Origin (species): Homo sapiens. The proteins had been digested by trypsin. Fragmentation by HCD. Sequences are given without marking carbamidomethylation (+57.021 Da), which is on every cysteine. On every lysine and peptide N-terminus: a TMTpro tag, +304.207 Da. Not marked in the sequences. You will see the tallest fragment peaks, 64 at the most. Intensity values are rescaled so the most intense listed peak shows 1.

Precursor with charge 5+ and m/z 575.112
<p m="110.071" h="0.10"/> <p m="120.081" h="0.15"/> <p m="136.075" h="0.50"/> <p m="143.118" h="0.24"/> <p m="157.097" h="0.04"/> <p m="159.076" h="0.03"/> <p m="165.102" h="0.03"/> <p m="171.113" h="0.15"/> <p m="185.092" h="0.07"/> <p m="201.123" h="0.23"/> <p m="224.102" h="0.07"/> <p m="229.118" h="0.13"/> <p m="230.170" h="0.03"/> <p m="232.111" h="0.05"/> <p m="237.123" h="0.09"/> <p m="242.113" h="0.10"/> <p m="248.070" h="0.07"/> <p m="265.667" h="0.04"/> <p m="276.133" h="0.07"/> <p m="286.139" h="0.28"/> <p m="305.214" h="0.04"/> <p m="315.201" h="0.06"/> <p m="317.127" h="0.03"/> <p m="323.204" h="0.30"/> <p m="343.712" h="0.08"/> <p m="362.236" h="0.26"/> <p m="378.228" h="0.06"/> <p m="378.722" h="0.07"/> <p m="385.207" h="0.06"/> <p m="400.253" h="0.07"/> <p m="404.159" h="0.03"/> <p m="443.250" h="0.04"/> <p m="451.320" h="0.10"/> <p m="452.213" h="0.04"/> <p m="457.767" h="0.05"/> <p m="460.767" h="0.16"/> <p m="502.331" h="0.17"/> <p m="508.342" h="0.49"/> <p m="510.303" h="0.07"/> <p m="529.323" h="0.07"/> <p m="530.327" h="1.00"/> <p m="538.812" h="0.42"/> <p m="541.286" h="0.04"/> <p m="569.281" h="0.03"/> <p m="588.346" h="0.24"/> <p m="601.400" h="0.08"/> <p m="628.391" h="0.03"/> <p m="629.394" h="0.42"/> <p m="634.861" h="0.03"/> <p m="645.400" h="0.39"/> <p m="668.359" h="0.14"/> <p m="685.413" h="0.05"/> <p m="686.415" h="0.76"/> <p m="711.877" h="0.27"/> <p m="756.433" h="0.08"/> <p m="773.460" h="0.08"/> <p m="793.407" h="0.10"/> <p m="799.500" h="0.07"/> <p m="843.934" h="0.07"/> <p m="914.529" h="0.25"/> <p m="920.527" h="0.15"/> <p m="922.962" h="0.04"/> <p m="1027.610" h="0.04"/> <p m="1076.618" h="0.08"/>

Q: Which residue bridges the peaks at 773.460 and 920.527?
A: That is a gap of 147.067, so it matches phenylalanine (F) (residue mass 147.068).

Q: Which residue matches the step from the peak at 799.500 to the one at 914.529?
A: The step is 115.029; aspartate (D) has residue mass 115.027 and matches it.

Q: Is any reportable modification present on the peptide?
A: No modifications to list.

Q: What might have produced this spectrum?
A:
#1 GPAVGIDLGTTYSCVGVFQHGK, 99%

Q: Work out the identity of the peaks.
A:
| m/z | ion |
|---|---|
| 530.327 | b3+ |
| 686.415 | b5+ |
| 136.075 | imm. Y |
| 508.342 | y2+ |
| 538.812 | y7++ |
| 629.394 | b4+ |
| 645.400 | y3+ |
| 323.204 | y3++ |
| 286.139 | internal-GID |
| 711.877 | y10++ |
| 362.236 | b1+ |
| 914.529 | b7+ |
| 143.118 | internal-AV-CO |
| 588.346 | y8++ |
| 201.123 | internal-ID-CO |
| 502.331 | a3+ |
| 460.767 | y5++ |
| 920.527 | y5+ |
| 120.081 | imm. F |
| 171.113 | internal-AV |
| 668.359 | y9++ |
| 229.118 | internal-ID |
| 793.407 | y11++ |
| 110.071 | imm. H |
| 451.320 | y1+ |
| 601.400 | a4+ |
| 773.460 | y4+ |
| 756.433 | y4-NH3+ |
| 1076.618 | y7+ |
| 799.500 | b6+ |
| 276.133 | internal-FQ |
| 378.722 | y4-NH3++ |
| 843.934 | y12++ |
| 248.070 | internal-SC |
| 510.303 | y6++ |
| 385.207 | internal-VGID |
| 922.962 | y14++ |
| 157.097 | internal-VG |
| 1027.610 | b8+ |
| 305.214 | whole tag |
| 317.127 | internal-CVG |
| 404.159 | internal-SCVG |
| 159.076 | internal-GT |

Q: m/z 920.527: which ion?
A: The m/z 920.527 peak is y5+, meaning the last 5 residues (FQHGK), charge 1+.

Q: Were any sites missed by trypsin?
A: Missed cleavages: none.